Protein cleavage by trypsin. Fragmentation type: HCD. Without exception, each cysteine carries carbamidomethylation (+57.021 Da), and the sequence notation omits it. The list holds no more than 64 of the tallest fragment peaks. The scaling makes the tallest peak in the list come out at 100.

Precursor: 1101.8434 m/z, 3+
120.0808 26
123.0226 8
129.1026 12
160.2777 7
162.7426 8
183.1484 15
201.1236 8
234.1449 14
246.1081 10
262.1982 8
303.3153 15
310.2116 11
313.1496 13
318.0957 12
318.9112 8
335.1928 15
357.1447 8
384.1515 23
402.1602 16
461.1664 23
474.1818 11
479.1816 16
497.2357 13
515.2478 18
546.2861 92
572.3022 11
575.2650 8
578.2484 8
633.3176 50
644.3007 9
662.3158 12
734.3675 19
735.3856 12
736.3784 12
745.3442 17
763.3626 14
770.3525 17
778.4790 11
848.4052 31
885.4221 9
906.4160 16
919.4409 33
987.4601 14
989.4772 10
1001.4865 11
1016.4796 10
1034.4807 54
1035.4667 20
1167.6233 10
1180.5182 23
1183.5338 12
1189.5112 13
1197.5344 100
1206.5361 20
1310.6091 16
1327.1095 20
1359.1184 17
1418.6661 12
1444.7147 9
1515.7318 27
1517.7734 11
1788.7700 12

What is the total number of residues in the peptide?
32 residues in total.

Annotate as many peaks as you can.
m/z 234.1449: y2 +SK
m/z 335.1928: y3 +T
m/z 546.2861: y5 +PN
m/z 633.3176: y6 +S
m/z 734.3675: y7 +T
m/z 848.4052: y8 +N
m/z 919.4409: y9 +A
m/z 1034.4807: y10 +D
m/z 1197.5344: y11 +Y
m/z 1310.6091: y12 +I
m/z 1788.7700: y16
m/z 402.1602: b5
m/z 515.2478: b6 +L
m/z 662.3158: b7 +F
m/z 763.3626: b8 +T
m/z 1206.5361: b13
m/z 1515.7318: b16 +PLV
m/z 129.1026: y1-H2O
m/z 1016.4796: y10-H2O
m/z 1180.5182: y11-NH3
m/z 384.1515: b5-H2O
m/z 497.2357: b6-H2O
m/z 644.3007: b7-H2O
m/z 745.3442: b8-H2O
m/z 987.4601: b11-H2O
m/z 1189.5112: b13-NH3
m/z 246.1081: a3
m/z 310.2116: internal PLV
m/z 313.1496: internal PNT
m/z 572.3022: internal PLVFD
m/z 120.0808: imm. F

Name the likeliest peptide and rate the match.
ESGGALFTGNANSPLVFDDTIYDANTSPNTSK (very high, 99%)

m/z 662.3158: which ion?
The peak at m/z 662.3158 is the ion b7, which here means the first 7 residues (ESGGALF), charge 1+.

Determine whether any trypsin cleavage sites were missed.
Zero.

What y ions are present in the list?
y2, y3, y5, y6, y7, y8, y9, y10, y11, y12 and y16.

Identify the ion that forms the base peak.
The peak at m/z 1197.5344 is the ion y11, which here means the last 11 residues (YDANTSPNTSK), charge 1+.